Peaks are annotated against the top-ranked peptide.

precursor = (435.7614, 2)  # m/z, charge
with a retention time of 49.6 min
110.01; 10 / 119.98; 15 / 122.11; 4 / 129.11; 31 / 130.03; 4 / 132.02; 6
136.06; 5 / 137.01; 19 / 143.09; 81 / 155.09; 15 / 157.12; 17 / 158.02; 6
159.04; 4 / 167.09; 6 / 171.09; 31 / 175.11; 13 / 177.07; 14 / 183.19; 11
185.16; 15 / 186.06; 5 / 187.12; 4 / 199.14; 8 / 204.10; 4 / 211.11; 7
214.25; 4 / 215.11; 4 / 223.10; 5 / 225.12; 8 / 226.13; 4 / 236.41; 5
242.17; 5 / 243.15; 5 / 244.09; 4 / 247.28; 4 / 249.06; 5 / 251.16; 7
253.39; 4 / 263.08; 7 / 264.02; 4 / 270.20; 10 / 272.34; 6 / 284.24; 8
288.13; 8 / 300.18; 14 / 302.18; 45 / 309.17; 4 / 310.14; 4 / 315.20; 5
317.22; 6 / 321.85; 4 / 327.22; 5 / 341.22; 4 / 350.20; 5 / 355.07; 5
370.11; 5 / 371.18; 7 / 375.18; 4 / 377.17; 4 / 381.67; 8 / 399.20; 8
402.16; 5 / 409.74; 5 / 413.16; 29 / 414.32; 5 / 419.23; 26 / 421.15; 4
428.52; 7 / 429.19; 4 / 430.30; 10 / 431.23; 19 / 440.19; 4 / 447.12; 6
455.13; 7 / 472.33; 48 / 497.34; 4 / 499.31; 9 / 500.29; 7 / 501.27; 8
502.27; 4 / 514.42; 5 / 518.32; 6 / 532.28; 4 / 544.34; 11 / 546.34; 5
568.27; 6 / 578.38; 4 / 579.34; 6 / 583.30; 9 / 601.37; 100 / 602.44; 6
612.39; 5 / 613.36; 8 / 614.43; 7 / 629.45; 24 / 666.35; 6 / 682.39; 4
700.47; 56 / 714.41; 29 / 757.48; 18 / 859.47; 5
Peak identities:
- y5, 601.37
- a2, 143.09
- y6, 700.47
- y2, 302.18
- b2, 171.09
- y3-H2O, 413.16
- y3, 431.23
- immonium F, 119.98
- y1, 155.09
- y4, 544.34
- b3, 270.20
- y5-H2O, 583.30
- y5 13C, 602.44
- y3-H2O 13C, 414.32
- b4, 327.22
- a3, 242.17
- b4-H2O, 309.17
- y6-H2O, 682.39
Assignment: GLVGIEFK[Label:13C(6)15N(2)] (almost certain)
Mods: a heavy SILAC label on K8; Matched intensity: 41%; Protein match: Desmoplakin (DSP, P15924); Neutral mass: 869.508 Da; Order not fixed by the main ion series: G1-L2

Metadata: Species sampled: Homo sapiens. The sample: strain: HEK293 Flp-In T-REx; material: whole cell lysate; medium: SILAC DMEM high glucose with 10% dialyzed FBS; time: 72 h after siRNA transfection; silac mix: TRABD siRNA versus non-targeting siRNA. Digestion enzyme: trypsin. Mass spectrometer: Orbitrap Ascend. Fragmentation method: HCD. MS2 resolution: low (0.5 m/z tolerance).